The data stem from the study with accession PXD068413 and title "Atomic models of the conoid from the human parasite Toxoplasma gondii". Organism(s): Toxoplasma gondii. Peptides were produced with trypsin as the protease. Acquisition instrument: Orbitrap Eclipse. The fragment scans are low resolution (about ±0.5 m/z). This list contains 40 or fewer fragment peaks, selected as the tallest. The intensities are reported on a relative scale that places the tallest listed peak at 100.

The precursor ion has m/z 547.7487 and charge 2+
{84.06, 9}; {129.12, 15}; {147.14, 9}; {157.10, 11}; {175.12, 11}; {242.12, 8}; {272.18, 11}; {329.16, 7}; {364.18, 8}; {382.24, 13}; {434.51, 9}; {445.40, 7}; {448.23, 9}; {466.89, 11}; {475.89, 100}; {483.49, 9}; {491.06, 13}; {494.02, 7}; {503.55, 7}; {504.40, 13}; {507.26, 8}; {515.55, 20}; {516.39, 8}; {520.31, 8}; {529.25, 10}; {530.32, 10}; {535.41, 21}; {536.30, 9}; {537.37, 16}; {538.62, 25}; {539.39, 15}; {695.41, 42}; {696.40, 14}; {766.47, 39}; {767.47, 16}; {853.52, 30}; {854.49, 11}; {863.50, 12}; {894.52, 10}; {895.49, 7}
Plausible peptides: {"SGPSAC[Carbamidomethyl]SSVSR": "high, 99%"}
PTMs: carbamidomethylation on C6
Molecular formula: C41H71N15O18S
Calculated mass: 1093.4822 Da
Explained intensity: 56%
From protein: Mitochondrial carrier superfamily protein (TGME49_242460, A0A125YHX8)
Location: 127-137
Protein's organism: Toxoplasma gondii
Neutral mass: 1093.483 Da
Order not fixed by the main ion series: S8-S10
Fragment assignments: 175.12: y(1)+; 242.12: b(3)+; 329.16: b(4)+; 382.24: b(5)-H2O+; 448.23: y(4)+; 475.89: y(9)++; 504.40: y(10)++; 535.41: y(5)+; 536.30: y(5)+ isotope; 695.41: y(6)+; 696.40: y(6)+ isotope; 766.47: y(7)+; 767.47: y(7)+ isotope; 853.52: y(8)+; 854.49: y(8)+ isotope